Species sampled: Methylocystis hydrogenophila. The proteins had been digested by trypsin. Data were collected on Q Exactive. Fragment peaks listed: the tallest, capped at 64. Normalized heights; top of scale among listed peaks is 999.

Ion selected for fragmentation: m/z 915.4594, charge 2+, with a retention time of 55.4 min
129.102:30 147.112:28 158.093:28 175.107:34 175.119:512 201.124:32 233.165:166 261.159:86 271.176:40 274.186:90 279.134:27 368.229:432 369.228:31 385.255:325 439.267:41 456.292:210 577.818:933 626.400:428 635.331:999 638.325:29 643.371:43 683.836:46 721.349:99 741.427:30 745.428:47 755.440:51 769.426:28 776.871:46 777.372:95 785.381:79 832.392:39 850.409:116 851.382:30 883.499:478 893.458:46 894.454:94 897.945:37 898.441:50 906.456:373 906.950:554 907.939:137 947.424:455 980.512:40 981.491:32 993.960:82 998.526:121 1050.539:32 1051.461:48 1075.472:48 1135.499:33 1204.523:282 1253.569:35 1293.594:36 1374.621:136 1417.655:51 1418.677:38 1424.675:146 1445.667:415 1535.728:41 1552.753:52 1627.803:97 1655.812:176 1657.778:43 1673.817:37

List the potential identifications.
1. FLQGDDRDQEGLAPLR (confidence 0.99)

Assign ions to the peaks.
635.331 y11^2+
577.818 y10^2+
906.950 p-NH3^2+
175.119 y1
883.499 y8
947.424 b8
368.229 y3-NH3
626.400 y6
1445.667 b13
906.456 p-H2O^2+
385.255 y3
1204.523 b10
456.292 y4
1655.812 b15
233.165 a2
1424.675 y13-NH3
1374.621 b12
998.526 y9
721.349 y13^2+
1627.803 a15
261.159 b2
785.381 y14^2+
1552.753 y14-NH3
755.440 y7
1075.472 b9
776.871 y14-NH3^2+
683.836 y12-H2O^2+
439.267 y4-NH3
271.176 y2-NH3
980.512 y9-H2O
832.392 b7
981.491 y9-NH3
158.093 y1-NH3

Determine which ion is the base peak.
m/z 635.331 corresponds to y11^2+, i.e. the last 11 residues (DRDQEGLAPLR), charge 2+.

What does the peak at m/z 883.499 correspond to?
For m/z 883.499, the assignment is y8: the last 8 residues (QEGLAPLR), charge 1+.

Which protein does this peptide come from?
PAS domain-containing protein (F7D13_06455, A0ABX6EGI6, Methylocystis rosea), residues 63 to 78; it is shared, with other genes numbering 1.